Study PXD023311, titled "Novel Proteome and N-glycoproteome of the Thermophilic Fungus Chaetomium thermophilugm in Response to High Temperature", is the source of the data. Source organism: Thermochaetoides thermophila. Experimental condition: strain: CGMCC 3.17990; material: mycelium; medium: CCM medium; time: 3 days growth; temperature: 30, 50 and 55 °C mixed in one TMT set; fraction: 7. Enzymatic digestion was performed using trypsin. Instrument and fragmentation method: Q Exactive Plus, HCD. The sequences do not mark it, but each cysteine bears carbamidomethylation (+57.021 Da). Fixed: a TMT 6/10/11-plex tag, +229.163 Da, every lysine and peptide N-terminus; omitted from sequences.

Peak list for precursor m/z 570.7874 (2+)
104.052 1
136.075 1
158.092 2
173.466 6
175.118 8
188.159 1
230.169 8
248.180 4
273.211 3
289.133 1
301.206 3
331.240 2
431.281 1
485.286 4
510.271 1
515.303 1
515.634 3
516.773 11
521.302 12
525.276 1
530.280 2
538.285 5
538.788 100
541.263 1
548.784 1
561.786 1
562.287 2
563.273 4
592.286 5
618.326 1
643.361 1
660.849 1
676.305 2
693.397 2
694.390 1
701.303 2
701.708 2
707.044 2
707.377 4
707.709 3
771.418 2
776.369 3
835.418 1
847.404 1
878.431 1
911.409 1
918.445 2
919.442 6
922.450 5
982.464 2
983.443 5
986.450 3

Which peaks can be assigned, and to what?
175.118 = y(1), 592.286 = y(5), 301.206 = b(1), 835.418 = b(6), 158.092 = y(1)-NH3, 289.133 = y(2)-NH3, 676.305 = y(6)-NH3, 776.369 = y(7)-CH4SO, 643.361 = b(5)-CH4SO, 771.418 = b(6)-CH4SO, 273.211 = a(1), 521.302 = a(3), 538.788 = parent-CH4SO²⁺, 561.786 = parent-H2O²⁺, 562.287 = parent-NH3²⁺, 104.052 = imm(M), 230.169 = tag ion

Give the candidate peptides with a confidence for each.
  AM[Oxidation]TASQMR (98%)

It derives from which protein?
BAR domain-containing protein (CTHT_0069000, G0SH76, Chaetomium thermophilum), residues 62 to 69.